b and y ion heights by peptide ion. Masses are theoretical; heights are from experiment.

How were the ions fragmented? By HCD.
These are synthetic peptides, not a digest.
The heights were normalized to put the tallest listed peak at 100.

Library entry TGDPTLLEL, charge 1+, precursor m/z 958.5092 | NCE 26
> 261.14 2 "y2"
> 371.16 2 "b4"
> 472.20 13 "b5"
> 585.29 69 "b6"
> 685.41 26 "y6"
> 698.37 100 "b7"
> 827.41 67 "b8"

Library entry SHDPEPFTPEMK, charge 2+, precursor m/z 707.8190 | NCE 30
> 147.11 7 "y1"
> 225.10 95 "b2"
> 278.15 19 "y2"
> 340.13 88 "b3"
> 504.25 51 "y4"
> 566.22 15 "b5"
> 605.30 11 "y5"
> 664.30 8 "y11(2+)"
> 810.34 3 "b7"
> 849.42 52 "y7"
> 911.39 11 "b8"
> 1075.51 100 "y9"
> 1137.48 8 "b10"
> 1190.54 32 "y10"

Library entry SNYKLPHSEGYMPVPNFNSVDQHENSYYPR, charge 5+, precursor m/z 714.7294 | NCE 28
> 175.12 19 "y1"
> 202.08 36 "b2"
> 272.17 34 "y2"
> 365.15 8 "b3"
> 435.24 13 "y3"
> 533.24 15 "y8(2+)"
> 557.27 29 "b10(2+)"
> 597.27 5 "y9(2+)"
> 598.30 10 "y4"
> 606.32 13 "b5"
> 638.80 88 "b11(2+)"
> 654.78 15 "y10(2+)"
> 656.29 26 "y16(3+)"
> 685.33 19 "y5"
> 704.32 100 "y11(2+)"
> 704.32 100 "b12(2+)"
> 747.83 26 "y12(2+)"
> 752.85 12 "b13(2+)"
> 799.37 35 "y6"
> 802.38 24 "b14(2+)"
> 804.86 28 "y13(2+)"
> 840.44 8 "b7"
> 878.39 28 "y14(2+)"
> 928.42 22 "y7"
> 935.41 19 "y15(2+)"
> 983.94 39 "y16(2+)"
> 1056.51 5 "b9"
> 1065.47 16 "y8"
> 1193.53 11 "y9"
> 1308.56 13 "y10"
> 1407.63 12 "y11"
> 1407.64 12 "b12"
> 1494.66 5 "y12"